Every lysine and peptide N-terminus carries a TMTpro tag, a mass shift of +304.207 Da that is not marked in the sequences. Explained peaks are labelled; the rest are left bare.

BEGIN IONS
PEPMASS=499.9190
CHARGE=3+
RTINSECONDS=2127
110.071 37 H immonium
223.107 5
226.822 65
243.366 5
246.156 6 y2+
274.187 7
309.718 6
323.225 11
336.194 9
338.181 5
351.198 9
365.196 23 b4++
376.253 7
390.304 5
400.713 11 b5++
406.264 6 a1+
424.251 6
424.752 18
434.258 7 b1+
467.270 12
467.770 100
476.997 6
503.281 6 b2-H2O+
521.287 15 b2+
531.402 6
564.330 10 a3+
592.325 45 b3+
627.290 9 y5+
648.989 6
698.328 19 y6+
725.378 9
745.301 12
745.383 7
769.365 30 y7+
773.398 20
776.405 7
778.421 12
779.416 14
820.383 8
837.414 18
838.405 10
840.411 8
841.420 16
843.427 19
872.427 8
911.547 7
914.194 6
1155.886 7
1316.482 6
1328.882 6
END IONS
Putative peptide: ESAHAAMSYAR 99%
Precursor error: -1.0 ppm
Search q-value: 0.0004
Protein: Lon protease 2 (lon2, Q6MGP8)
Protein positions: 641-651
Protein's organism: Bdellovibrio bacteriovorus
Observed mass: 1496.735 Da
Stretches of unproven order: M7-Y9, A10-R11

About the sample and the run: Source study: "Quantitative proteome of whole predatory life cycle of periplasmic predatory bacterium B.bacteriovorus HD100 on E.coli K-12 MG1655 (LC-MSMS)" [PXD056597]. The sample originates from Bdellovibrio bacteriovorus HD100. Experimental condition: strain: HD100 and K-12 MG1655; material: cell pellet; genotype: wild type; medium: Ca/HEPES buffer. Enzyme: trypsin. Run on Orbitrap Fusion Lumos.